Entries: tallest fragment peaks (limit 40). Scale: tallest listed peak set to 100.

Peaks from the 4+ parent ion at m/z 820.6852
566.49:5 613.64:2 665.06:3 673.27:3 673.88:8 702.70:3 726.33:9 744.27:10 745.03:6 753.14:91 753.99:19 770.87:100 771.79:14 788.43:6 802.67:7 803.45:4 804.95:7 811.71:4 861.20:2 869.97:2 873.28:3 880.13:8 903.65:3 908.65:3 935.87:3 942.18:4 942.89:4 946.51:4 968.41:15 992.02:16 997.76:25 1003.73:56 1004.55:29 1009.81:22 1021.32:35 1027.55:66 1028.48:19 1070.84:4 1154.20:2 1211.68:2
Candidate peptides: not identified
Observed mass: 3278.712 Da

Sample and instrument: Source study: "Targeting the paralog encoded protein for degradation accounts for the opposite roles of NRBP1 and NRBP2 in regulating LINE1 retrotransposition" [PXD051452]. The sample was obtained from Homo sapiens. The study asks how the paralogous pseudokinases NRBP1 and NRBP2 regulate LINE1 retrotransposition. Endogenous NRBP1/2 was immunoprecipitated from MCF-7 cells with an antibody recognising both proteins and compared with a normal rabbit IgG control, in three replicates, to define the interactome. Sample details: strain: MCF-7; material: cells; extract: immunoprecipitate, in-gel trypsin digest. The sample was digested using trypsin. The fragment scans are low resolution (about ±0.5 m/z).